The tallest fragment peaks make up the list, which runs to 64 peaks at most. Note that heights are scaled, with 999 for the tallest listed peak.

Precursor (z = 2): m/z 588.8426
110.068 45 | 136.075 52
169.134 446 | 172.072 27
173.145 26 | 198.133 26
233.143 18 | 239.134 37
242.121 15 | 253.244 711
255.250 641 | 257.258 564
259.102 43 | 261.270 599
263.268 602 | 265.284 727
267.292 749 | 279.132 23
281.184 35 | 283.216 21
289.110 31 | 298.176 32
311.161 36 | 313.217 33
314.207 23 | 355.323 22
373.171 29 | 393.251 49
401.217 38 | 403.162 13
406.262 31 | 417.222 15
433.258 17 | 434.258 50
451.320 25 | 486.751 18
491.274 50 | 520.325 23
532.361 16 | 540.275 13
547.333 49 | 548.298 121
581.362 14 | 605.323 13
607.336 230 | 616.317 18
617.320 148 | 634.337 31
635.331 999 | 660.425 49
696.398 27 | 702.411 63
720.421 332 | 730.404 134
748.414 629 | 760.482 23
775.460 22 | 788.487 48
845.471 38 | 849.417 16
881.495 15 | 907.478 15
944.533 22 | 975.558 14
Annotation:
b(1) 434.26
b(2) 491.27
b(3) 548.30
b(4) 635.33
b(5) 748.41
b(6) 845.47
b(7) 944.53
y(3)-H2O 314.21
b(4)-H2O 617.32
b(5)-H2O 730.40
a(1) 406.26
a(4) 607.34
a(5) 720.42
int. SIP 298.18
Putative peptide: (tmtpro)-EGGSIPVTL
Est. probability: 0.99
Close rivals: none found
Chemical formula: C46[13C]7H90N10[15N]2O17; Calculated mass: 1175.6722 Da; Intensity explained: 31%; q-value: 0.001; Peptide ends: one end was not made by the enzyme; Order taken from the database: T8-L9

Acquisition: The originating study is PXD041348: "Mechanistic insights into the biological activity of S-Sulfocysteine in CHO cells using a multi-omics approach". The sample was sourced from Cricetulus griseus. The enzyme used for digestion was trypsin. The instrument used was timsTOF Pro.